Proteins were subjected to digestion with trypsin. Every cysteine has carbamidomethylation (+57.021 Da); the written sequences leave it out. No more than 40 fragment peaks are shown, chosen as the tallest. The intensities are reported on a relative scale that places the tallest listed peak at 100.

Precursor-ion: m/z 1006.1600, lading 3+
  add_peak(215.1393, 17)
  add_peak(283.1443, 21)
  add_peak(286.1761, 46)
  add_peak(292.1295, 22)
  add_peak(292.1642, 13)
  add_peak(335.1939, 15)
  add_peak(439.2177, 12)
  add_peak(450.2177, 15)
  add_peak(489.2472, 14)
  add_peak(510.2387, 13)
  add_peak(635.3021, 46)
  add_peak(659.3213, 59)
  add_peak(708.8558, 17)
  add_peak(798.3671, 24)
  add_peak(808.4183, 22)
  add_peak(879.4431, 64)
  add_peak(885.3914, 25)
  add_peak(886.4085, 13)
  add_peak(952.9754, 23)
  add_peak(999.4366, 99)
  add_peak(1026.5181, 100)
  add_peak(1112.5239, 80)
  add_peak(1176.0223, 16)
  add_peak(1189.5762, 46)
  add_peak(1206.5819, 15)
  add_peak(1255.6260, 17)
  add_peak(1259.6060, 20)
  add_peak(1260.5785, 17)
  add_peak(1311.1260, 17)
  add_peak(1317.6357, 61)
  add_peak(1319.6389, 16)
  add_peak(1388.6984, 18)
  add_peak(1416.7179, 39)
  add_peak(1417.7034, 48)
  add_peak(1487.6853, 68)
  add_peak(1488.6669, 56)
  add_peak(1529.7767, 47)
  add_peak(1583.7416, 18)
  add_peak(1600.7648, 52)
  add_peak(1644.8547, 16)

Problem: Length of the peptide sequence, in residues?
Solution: It contains 26 residues.

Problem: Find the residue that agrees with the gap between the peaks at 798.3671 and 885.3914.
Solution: A gap of 87.0243 fits serine (S), residue mass 87.0320.

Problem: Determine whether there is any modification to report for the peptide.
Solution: None.

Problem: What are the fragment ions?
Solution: 283.1443 a2, 292.1295 internal YQ, 335.1939 y3, 450.2177 y4, 489.2472 internal INNF, 510.2387 internal AFYQ, 635.3021 y6, 659.3213 b11(2+), 708.8558 b12(2+), 798.3671 y7, 808.4183 b7, 879.4431 b8, 885.3914 y8, 952.9754 b16(2+), 999.4366 y9, 1026.5181 b9, 1112.5239 y10, 1189.5762 b10, 1259.6060 y11, 1317.6357 b11, 1416.7179 b12, 1487.6853 y13, 1529.7767 b13, 1583.7416 y14-17, 1600.7648 y14

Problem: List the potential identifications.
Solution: YFNVRGAAFYQVINNFINSYGQDTSK
Conf.: 99%

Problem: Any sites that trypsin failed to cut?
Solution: 1, namely after R5.

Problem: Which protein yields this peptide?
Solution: TonB-dependent receptor (EC547_05170, A0AB37UZX8, Helicobacter pylori), residues 665 to 690; number of other genes with the same peptide: 39.

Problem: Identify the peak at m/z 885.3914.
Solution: m/z 885.3914 = y8; the last 8 residues (SYGQDTSK), charge 1+.

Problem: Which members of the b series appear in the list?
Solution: b7, b8, b9, b10, b11, b12, b13 and b16.